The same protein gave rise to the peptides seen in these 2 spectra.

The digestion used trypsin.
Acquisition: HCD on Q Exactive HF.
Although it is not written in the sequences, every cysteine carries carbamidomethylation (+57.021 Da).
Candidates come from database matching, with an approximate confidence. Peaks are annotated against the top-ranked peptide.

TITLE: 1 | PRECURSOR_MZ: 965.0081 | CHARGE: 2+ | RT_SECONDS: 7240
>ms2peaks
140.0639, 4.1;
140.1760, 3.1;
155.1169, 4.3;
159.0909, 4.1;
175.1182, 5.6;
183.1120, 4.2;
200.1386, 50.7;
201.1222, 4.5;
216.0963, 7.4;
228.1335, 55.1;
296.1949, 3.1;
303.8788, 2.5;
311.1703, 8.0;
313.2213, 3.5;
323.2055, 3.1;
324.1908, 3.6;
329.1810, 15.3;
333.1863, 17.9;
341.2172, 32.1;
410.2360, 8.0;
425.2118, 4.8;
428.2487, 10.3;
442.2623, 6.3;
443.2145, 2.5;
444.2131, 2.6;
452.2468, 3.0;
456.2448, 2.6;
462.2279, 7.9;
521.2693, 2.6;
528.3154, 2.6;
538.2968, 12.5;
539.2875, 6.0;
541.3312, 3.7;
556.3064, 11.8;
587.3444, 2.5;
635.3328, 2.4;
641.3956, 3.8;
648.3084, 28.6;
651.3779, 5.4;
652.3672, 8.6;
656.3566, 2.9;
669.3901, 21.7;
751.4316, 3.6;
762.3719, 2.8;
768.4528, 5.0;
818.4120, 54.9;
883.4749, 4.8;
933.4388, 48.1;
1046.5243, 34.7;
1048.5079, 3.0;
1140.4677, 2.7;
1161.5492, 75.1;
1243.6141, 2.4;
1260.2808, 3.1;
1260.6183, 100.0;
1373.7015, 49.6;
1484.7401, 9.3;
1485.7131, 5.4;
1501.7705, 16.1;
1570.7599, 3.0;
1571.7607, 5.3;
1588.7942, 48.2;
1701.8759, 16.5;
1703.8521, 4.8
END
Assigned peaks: y1 +R at 175.1182 | y3 +GT at 333.1863 | y4 +E at 462.2279 | y5 +W at 648.3084 | y7 +GI at 818.4120 | y8 +D at 933.4388 | y9 +I at 1046.5243 | y10 +D at 1161.5492 | y11 +V at 1260.6183 | y12 +I at 1373.7015 | y13 +Q at 1501.7705 | y14 +S at 1588.7942 | y15 +L at 1701.8759 | b2 +NI at 228.1335 | b3 +L at 341.2172 | b4 +S at 428.2487 | b5 +Q at 556.3064 | b6 +I at 669.3901 | b7 +V at 768.4528 | y13-NH3 at 1484.7401 | y14-NH3 at 1571.7607 | b3-H2O at 323.2055 | b3-NH3 at 324.1908 | b4-H2O at 410.2360 | b5-H2O at 538.2968 | b6-H2O at 651.3779 | b6-NH3 at 652.3672 | b7-NH3 at 751.4316 | a2 at 200.1386 | a3 at 313.2213 | a5 at 528.3154 | a6 at 641.3956 | int. LS-H2O at 183.1120 | int. LS at 201.1222 | int. SQ at 216.0963 | int. LSQ-H2O at 311.1703 | int. LSQ at 329.1810 | int. ILSQ at 442.2623 | int. VDID at 443.2145 | int. QIVD at 456.2448 | immonium W at 159.0909
Ranking:
#1 NILSQIVDIDGIWEGTR, probability 0.99

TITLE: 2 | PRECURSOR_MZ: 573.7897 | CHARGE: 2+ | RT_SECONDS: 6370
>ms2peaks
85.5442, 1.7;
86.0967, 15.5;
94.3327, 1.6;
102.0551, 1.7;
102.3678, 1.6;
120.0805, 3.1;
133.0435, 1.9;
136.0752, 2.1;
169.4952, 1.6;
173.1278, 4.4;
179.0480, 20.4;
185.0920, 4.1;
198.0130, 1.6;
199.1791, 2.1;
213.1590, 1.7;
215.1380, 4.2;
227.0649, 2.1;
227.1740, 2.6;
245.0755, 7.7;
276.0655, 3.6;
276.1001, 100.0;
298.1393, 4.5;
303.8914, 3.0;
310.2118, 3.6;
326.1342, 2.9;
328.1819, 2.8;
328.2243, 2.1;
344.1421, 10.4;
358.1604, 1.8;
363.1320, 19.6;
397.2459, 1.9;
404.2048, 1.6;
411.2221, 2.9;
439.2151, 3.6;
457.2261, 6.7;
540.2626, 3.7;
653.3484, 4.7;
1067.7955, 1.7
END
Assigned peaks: y1 +C at 179.0480 | y2 +P at 276.1001 | y3 +S at 363.1320 | b2 +ED at 245.0755 | b3 +V at 344.1421 | b4 +L at 457.2261 | b2-H2O at 227.0649 | b3-H2O at 326.1342 | b4-H2O at 439.2151 | b6-H2O at 653.3484 | a1 at 102.0551 | int. SP at 185.0920 | int. LL-CO at 199.1791 | int. VL at 213.1590 | int. LT at 215.1380 | int. LL at 227.1740 | int. LLT-H2O at 310.2118 | int. LLT at 328.2243 | immonium L/I at 86.0967 | immonium C(cam) at 133.0435
Ranking:
#1 EDVLLTLSPC, probability 0.99

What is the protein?
Pancreatic triacylglycerol lipase (Pnlip, Q6P8U6, Mus musculus).

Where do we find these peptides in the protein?
NILSQIVDIDGIWEGTR (257-273), EDVLLTLSPC (456-465).

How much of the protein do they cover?
That is 27 of 465 residues, so 6%.